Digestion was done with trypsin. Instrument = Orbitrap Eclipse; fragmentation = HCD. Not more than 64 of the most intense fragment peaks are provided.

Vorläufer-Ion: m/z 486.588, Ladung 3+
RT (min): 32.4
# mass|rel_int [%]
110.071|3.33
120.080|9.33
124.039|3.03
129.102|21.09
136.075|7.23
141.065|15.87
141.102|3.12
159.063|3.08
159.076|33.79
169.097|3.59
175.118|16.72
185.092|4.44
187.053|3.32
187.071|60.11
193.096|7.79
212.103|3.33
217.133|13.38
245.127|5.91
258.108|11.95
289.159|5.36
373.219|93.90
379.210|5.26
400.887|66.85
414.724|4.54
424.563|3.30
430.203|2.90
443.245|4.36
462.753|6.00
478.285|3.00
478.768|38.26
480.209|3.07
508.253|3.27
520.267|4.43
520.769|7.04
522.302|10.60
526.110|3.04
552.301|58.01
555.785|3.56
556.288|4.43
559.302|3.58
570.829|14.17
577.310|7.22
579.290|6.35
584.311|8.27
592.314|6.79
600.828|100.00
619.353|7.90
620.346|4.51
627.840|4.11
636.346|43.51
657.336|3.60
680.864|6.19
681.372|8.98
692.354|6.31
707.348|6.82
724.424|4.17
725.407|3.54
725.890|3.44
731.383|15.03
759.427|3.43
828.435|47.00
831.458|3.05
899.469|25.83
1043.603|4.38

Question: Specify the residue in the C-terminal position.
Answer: Arginine, i.e. R.

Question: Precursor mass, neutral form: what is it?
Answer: First m/z − 1.00728, then × 3: 1456.742 Da.

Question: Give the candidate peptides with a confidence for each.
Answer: GEAPFAQRIDPTR (confident)

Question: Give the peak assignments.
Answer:
120.080,imm F
141.102,internal AP-28
159.076,a2
169.097,internal AP
175.118,y1
187.071,b2
217.133,internal PF-28
245.127,internal PF
258.108,b3
373.219,y3
400.887,y10^3
424.563,y11^3
443.245,y7^2
478.768,y8^2
552.301,y9^2
592.314,y10-17^2
600.828,y10^2
636.346,y11^2
692.354,y12-17^2